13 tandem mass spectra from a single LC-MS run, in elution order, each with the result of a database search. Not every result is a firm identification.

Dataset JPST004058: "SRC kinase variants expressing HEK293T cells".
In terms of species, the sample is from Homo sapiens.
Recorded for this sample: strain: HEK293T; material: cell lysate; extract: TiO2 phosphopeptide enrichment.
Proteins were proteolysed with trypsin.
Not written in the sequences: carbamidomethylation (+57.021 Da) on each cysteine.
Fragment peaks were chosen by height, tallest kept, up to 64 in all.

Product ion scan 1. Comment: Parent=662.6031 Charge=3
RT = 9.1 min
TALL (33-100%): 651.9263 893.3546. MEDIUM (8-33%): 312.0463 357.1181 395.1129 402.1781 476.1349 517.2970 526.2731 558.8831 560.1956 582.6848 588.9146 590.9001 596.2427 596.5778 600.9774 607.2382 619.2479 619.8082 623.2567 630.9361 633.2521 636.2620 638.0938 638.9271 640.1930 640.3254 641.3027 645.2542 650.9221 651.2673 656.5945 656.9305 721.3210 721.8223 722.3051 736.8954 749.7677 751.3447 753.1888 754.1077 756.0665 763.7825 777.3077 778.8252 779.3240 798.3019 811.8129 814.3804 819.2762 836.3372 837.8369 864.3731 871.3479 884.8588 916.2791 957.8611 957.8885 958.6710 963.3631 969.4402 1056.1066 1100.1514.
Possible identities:
- AENDDTY[Phospho]KDDVNHNQK, firm
Share of listed intensity explained: 27%
Peak identities:
y4	526.2731
y15^3	638.9271
y5	640.3254
prec-H2O^3	656.5945
prec-NH3^3	656.9305
y11^2	721.3210
y11^2 M+1	721.8223
y12^2	778.8252
y12^2 M+1	779.3240
y13^2	836.3372
y14-NH3^2	884.8588
y14^2	893.3546
y15^2	957.8885
y8	969.4402

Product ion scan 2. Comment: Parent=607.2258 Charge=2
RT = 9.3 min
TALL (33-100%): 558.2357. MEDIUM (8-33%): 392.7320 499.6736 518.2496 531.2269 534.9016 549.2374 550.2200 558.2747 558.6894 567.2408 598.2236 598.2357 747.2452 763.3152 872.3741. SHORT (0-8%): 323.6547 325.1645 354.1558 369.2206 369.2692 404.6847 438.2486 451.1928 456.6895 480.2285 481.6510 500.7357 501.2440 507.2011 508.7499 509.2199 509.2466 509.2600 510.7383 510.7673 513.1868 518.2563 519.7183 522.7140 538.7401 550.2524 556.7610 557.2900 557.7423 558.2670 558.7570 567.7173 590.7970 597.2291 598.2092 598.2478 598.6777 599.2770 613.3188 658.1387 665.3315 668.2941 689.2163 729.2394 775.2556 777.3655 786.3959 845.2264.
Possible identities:
- SGAHS[Phospho]SAS[Phospho]PPR, tentative
- SGAHSS[Phospho]AS[Phospho]PPR, speculative
- SGAHS[Phospho]S[Phospho]ASPPR, speculative
The site of the modification is ambiguous.
Peak identities under the best match:
y3	369.2206
y4-H3PO4	438.2486
y8^2	499.6736
b6-H3PO4	509.2199
prec-H3PO4^2	558.2357
prec-H2O^2	598.2236
b8-H3PO4	747.2452
y7-H3PO4	763.3152
b8	845.2264

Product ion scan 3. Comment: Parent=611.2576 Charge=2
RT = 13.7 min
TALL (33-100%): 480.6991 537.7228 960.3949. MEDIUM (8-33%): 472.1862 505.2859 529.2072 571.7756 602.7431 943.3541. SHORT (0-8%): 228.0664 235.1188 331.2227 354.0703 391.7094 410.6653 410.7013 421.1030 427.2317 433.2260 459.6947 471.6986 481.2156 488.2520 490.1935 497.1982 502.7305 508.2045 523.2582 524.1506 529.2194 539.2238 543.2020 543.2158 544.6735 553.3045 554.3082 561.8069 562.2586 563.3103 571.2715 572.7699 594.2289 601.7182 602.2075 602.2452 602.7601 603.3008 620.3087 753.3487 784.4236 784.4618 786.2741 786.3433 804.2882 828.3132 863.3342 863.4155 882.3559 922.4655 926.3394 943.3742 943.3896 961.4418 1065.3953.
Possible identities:
- FNPY[Phospho]DSSRR, firm
Share of listed intensity explained: 60%
Peak identities:
y2	331.2227
y7-H2O^2	471.6986
y7-NH3^2	472.1862
y7^2	480.6991
y4-NH3	488.2520
y4	505.2859
y8-NH3^2	529.2072
y8^2	537.7228
prec-H3PO4^2	562.2586
b4	602.2075
prec-H2O^2	602.2452
prec-NH3^2	602.7431
y5	620.3087
y6	863.3342
y7-NH3	943.3742
y7	960.3949

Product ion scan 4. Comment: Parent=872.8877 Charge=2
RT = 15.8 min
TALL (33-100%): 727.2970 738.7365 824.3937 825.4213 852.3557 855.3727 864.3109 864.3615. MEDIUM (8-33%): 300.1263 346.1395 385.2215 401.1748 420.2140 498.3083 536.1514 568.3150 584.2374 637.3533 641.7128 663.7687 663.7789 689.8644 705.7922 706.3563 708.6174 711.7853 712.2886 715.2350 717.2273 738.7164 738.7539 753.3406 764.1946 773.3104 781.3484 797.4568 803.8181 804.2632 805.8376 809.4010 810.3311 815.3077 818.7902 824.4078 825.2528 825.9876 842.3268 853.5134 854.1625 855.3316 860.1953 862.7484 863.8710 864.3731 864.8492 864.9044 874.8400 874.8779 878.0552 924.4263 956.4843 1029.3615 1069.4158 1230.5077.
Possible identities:
- IRDLSNQEEQY[Phospho]NR, fair
- IRDLS[Phospho]NQEEQYNR, speculative
The site of the modification is ambiguous.
Peak identities under the best match:
b3	385.2215
b4	498.3083
b5-NH3	568.3150
prec-H2O^2	863.8710
prec-NH3^2	864.3731
b8	956.4843
y7-NH3	1029.3615

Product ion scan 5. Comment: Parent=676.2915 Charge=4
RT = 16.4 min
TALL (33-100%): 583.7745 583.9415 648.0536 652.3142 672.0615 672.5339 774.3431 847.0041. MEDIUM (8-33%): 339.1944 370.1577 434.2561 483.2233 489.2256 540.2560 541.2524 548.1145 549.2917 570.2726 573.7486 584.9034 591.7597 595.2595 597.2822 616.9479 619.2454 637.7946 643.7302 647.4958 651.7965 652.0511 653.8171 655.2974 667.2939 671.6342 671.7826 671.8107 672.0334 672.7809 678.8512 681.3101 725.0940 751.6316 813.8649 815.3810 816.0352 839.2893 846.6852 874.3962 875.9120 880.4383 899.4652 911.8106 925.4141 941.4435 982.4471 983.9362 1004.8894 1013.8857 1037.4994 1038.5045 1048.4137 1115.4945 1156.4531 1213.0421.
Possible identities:
- QRGS[Phospho]ETDTDSEIHESASDKDSLSK, speculative
- QRGSETDT[Phospho]DSEIHESASDKDSLSK, speculative
- QRGSETDTDS[Phospho]EIHESASDKDSLSK, speculative
- QRGSET[Phospho]DTDSEIHESASDKDSLSK, speculative
The site of the modification is ambiguous.
Peak identities under the best match:
y6^2	339.1944
y4	434.2561
b5-H3PO4	540.2560
y5	549.2917
y11^2	583.7745
b15^3	584.9034
y17^3	616.9479
b11^2	643.7302
prec-H3PO4^4	651.7965
prec-H3PO4^4 M+1	652.0511
y12^2	652.3142
y18^3	655.2974
prec-H2O^4	671.7826
prec-NH3^4	672.0334
y16^2	874.3962
y18^2	982.4471
b18-NH3^2	1004.8894
y10	1037.4994

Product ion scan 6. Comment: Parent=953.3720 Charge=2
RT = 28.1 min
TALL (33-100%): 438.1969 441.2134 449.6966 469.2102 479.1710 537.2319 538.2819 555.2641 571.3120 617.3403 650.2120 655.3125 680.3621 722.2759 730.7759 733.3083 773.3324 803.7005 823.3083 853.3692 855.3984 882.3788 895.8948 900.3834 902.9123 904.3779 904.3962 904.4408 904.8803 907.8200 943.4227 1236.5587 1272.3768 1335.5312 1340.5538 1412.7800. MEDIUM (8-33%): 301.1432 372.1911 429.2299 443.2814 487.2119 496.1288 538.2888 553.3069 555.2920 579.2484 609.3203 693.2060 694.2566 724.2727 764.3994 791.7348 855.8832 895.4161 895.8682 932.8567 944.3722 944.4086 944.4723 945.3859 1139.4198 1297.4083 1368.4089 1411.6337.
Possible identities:
- TRTS[Phospho]S[Phospho]EASMDAAYLDK, speculative
- T[Phospho]RTSS[Phospho]EASMDAAYLDK, speculative
- TRT[Phospho]SS[Phospho]EASMDAAYLDK, speculative
- TRTS[Phospho]SEAS[Phospho]MDAAYLDK, speculative
The site of the modification is ambiguous.
Peak identities under the best match:
y4	538.2888
y5	609.3203
y6	680.3621
b5	693.2060
b6-H3PO4	724.2727
prec-H3PO4^2	904.3779
prec-H3PO4^2 M+1	904.8803
prec-H2O^2	944.3722
b11	1297.4083

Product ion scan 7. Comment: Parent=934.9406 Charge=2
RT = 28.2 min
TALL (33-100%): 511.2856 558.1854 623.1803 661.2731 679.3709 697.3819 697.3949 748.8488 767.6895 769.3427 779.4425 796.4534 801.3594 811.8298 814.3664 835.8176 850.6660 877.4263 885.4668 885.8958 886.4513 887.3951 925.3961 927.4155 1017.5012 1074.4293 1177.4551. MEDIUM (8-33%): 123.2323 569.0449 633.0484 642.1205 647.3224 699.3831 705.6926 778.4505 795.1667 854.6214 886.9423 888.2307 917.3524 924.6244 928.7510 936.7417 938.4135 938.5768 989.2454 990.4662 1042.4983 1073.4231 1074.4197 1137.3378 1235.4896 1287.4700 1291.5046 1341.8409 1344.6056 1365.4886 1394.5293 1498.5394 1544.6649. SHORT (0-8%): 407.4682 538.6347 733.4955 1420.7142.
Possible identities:
- APVGSVVSVPSQSSASS[Phospho]DK, speculative
- APVGSVVSVPSQSSAS[Phospho]SDK, speculative
- APVGSVVSVPSQSS[Phospho]ASSDK, speculative
- APVGSVVSVPSQS[Phospho]SASSDK, speculative
The site of the modification is ambiguous.
Peak identities under the best match:
b6	511.2856
b8-H2O	679.3709
b8	697.3819
b9-H2O	778.4505
b9	796.4534
y16^2	801.3594
y10	1073.4231
y10 M+1	1074.4197
y10 M+1	1074.4293
y15	1544.6649

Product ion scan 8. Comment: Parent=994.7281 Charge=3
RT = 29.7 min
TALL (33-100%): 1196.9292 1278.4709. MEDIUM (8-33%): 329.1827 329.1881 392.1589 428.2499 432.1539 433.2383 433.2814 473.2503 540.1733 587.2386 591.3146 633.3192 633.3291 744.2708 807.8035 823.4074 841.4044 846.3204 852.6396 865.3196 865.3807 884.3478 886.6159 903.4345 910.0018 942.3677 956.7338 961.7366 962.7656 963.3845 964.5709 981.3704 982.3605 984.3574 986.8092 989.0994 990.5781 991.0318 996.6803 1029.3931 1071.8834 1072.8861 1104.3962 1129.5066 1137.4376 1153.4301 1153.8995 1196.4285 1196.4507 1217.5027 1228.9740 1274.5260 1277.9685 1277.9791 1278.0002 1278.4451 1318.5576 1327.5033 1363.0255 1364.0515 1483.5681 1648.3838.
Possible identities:
- SAVAVYSYSCEGPEEESEDDS[Phospho]HLEGR, tentative
- SAVAVYSYSCEGPEEES[Phospho]EDDSHLEGR, speculative
The site of the modification is ambiguous.
Peak identities under the best match:
b4	329.1827
b5	428.2499
b6	591.3146
b8-H2O	823.4074
b8	841.4044
y14-NH3^2	846.3204
y9	1137.4376
y20^2	1196.4285
b11	1217.5027
y21-H3PO4^2	1228.9740
b12	1274.5260
y21^2	1277.9685
y22^2	1327.5033
y23^2	1363.0255

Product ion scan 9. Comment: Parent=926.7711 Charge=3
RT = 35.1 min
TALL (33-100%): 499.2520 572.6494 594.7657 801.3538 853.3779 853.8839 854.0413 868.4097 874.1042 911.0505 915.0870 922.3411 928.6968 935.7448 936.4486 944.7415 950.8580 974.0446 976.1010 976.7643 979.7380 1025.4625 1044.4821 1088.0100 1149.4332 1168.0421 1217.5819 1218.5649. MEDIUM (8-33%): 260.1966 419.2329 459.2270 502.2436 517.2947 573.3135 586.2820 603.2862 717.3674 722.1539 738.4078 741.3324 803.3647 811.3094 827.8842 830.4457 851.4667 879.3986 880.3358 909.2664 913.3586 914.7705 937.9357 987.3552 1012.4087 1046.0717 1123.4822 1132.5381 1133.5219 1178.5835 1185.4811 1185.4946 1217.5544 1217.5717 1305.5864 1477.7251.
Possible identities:
- SASVTASSESPVEIQNPY[Phospho]LHVEPEK, good
Share of listed intensity explained: 15%
Peak identities:
b6-H2O	499.2520
y4	502.2436
b7-H2O	586.2820
y7	851.4667
y14-NH3^2	879.3986
y15^2	936.4486
y17^2	1044.4821
y18^2	1088.0100
y21^2	1217.5544
y10	1305.5864

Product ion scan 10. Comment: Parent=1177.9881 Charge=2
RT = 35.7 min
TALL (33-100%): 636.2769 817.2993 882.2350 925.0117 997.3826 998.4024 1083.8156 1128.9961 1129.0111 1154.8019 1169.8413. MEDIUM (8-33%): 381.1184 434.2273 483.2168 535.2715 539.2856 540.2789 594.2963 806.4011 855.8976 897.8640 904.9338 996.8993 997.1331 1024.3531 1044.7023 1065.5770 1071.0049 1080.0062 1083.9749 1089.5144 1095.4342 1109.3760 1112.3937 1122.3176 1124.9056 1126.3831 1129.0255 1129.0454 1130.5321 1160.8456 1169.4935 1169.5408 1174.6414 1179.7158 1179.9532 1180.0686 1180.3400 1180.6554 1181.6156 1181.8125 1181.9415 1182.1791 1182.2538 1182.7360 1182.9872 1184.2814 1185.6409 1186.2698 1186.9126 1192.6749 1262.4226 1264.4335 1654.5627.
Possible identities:
- RAS[Phospho]QGLLS[Phospho]SIENSESDSSEAK, speculative
- RASQGLLS[Phospho]S[Phospho]IENSESDSSEAK, speculative
- RAS[Phospho]QGLLSS[Phospho]IENSESDSSEAK, speculative
The site of the modification is ambiguous.
Peak identities under the best match:
y4	434.2273
y6	636.2769
b7	806.4011
prec-H3PO4^2	1128.9961
prec-NH3^2	1169.4935

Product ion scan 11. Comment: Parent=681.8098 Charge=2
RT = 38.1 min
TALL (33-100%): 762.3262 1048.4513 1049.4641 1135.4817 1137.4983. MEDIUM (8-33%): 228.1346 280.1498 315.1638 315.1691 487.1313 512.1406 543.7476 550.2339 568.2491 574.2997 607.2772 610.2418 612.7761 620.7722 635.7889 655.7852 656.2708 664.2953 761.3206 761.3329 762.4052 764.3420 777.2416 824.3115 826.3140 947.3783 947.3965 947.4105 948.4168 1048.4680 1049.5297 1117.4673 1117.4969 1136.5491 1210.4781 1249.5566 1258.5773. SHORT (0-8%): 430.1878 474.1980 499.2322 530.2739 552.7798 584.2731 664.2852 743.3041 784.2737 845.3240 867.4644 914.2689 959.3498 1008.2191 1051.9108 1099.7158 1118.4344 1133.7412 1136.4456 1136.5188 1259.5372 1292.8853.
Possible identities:
- NLSTWY[Phospho]TELR, firm
Share of listed intensity explained: 26%
Peak identities:
b2	228.1346
b3	315.1638
y6^2	474.1980
y8^2	568.2491
b5-H2O	584.2731
y5-H2O	743.3041
y5	761.3206
b6	845.3240
y6	947.3965
y7	1048.4513
y8-H2O	1117.4673
y8	1135.4817

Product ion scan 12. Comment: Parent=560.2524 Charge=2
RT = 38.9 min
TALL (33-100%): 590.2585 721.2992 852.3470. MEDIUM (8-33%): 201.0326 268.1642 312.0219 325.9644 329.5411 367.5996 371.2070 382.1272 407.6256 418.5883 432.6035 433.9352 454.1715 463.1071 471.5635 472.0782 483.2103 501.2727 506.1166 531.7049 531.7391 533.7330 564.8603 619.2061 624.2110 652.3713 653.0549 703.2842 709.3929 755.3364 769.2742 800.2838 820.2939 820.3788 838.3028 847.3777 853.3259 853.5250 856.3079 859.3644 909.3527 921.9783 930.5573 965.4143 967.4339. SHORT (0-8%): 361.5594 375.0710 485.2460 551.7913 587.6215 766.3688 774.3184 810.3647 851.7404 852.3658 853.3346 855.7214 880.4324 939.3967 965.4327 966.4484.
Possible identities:
- GPLMMY[Phospho]ISK, firm
Share of listed intensity explained: 39%
Peak identities:
b3	268.1642
y7^2	483.2103
MMY[Phospho] internal	506.1166
y8^2	531.7391
y4	590.2585
LMMY[Phospho] internal	619.2061
y5-H2O	703.2842
y5	721.2992
y6	852.3470
y7	965.4327

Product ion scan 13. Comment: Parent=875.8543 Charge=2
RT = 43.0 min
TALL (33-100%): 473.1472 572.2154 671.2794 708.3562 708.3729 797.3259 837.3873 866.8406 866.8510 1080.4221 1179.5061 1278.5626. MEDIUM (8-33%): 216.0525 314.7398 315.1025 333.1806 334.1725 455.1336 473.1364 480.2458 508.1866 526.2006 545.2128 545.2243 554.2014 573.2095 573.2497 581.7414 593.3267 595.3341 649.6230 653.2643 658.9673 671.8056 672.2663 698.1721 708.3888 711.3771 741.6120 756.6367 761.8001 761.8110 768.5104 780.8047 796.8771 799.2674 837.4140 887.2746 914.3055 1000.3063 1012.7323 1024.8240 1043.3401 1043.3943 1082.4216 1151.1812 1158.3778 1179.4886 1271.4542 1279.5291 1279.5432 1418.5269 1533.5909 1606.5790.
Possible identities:
- GTAY[Phospho]VVY[Phospho]EDIFDAK, firm
Share of listed intensity explained: 46%
Peak identities:
y3	333.1806
b4-H2O	455.1336
b4	473.1472
y4	480.2458
b5-H2O	554.2014
b5	572.2154
y9-NH3^2	581.7414
y5	593.3267
b6-H2O	653.2643
b6	671.2794
y6	708.3562
y7	837.3873
prec-H2O^2	866.8510
b7	914.3055
b8	1043.3401
y8	1080.4221
b9	1158.3778
y9	1179.4886
b10	1271.4542
y10	1278.5626
b11	1418.5269